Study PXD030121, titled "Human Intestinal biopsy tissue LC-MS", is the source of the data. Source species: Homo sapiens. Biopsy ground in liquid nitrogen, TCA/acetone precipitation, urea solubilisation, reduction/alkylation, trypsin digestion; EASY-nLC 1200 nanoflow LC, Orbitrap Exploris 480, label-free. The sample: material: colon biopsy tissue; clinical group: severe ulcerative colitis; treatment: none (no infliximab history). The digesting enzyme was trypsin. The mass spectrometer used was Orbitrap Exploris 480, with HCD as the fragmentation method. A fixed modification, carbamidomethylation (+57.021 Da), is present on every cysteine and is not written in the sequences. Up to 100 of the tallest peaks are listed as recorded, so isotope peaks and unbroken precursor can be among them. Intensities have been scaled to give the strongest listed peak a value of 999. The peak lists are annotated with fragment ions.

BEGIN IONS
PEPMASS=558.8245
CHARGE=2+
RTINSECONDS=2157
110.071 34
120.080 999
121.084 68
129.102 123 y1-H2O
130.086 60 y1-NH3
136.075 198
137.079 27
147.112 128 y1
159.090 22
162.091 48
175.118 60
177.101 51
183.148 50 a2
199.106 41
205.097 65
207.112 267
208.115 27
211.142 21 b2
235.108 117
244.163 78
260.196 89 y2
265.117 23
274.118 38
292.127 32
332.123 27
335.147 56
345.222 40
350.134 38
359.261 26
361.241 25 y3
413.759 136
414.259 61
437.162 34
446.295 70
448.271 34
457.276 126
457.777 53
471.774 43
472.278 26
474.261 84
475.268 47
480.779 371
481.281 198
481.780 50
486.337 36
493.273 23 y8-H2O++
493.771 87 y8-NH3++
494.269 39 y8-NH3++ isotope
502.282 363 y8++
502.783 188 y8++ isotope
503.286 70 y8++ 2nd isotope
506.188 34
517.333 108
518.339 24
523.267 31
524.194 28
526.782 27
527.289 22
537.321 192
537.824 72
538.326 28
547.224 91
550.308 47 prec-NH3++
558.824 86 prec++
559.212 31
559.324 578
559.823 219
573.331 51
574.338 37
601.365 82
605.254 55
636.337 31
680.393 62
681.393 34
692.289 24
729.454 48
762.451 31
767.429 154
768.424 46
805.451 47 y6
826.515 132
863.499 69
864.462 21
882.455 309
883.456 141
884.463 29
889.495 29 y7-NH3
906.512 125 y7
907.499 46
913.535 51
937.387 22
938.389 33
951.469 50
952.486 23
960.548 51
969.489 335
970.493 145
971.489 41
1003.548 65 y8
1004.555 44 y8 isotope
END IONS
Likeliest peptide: IPTCK[+43.0058]ITLK
Match confidence: strong
Other contenders: n/a
PTMs: carbamylation on K5
Share of listed intensity explained: 19%
Backbone bonds with an ion: 6 of 8
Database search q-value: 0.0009
Source protein: Activator of 90 kDa heat shock protein ATPase homolog 1 (AHSA1, O95433)
Protein positions: 204-212
Observed mass: 1115.634 Da